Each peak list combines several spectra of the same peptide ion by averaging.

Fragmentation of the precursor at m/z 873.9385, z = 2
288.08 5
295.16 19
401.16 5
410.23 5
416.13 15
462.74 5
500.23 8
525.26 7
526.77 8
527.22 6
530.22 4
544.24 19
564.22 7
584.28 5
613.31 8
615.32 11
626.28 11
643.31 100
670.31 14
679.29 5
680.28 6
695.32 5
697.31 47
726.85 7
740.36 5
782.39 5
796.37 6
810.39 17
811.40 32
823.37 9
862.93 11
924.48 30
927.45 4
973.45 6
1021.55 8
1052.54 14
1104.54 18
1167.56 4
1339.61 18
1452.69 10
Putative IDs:
1) NPFGQVPALQDGDLYL, 0.99
Calculated monoisotopic mass: 1745.8625 Da
Protein's organism: Zea mays
Annotated peaks: 288.08: internal DGD, 295.16: y2, 401.16: internal DGDL, 410.23: internal PALQ, 416.13: internal QDGD, 525.26: internal PALQD, 527.22: b5-NH3, 544.24: b5, 615.32: a6, 626.28: b6-NH3, 643.31: b6, 695.32: y6, 740.36: b7, 811.40: b8, 823.37: y7, 924.48: b9, 1052.54: b10, 1104.54: y10, 1167.56: b11, 1339.61: b13, 1452.69: b14

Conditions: The sample was taken from Zea mays. Fragmentation | CID.